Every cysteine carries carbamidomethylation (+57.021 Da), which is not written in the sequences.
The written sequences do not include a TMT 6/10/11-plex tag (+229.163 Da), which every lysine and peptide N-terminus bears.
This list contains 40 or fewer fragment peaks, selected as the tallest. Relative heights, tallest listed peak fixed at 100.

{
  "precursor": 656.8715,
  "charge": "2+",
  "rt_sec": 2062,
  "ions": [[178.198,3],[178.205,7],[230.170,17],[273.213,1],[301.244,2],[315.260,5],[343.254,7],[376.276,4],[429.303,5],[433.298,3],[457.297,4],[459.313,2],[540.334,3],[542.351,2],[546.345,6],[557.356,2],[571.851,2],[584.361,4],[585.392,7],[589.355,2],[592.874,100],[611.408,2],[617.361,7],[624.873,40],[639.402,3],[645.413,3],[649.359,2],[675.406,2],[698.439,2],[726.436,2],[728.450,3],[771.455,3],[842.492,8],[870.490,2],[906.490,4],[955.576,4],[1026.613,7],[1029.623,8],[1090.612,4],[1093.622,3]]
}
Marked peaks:
- 376.276: y1
- 343.254: b1
- 457.297: b2
- 459.313: y2-64
- 546.345: y3-64
- 645.413: y4-64
- 906.490: y6-64
- 540.334: b3-64
- 726.436: b5-64
- 315.260: a1
- 429.303: a2
- 624.873: prec-64(2+)
- 230.170: intact tag
Candidate sequences:
- INM(ox)VSM(ox)K, probability 0.85
- ICTFEGK, probability 0.05
More than one peptide fits the precursor and some of the fragments.
Modifications: oxidation on M3 and oxidation on M6
Calculated mass: 1311.7296 Da
Backbone bonds with an ion: 3 of 6
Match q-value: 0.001
Residues the ladder does not order: M3-M6
Further peaks fit a co-eluting peptide: QLAPNKPS/2 at m/z 656.90, with b3 542.351, b4 639.402, y5 771.455, y6 842.492, y7 955.576

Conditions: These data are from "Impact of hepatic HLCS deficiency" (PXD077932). Sample from Mus musculus. Experimental condition: run type: fraction series; material: liver; genotype: Hlcs floxed; time: 24 h fasted; tmt mix: eGFP-injected control and iCre-injected Hlcs liver knockout; fraction: 7. The digesting enzyme was trypsin. For these measurements the instrument was Orbitrap Fusion Lumos and fragmentation was done by HCD.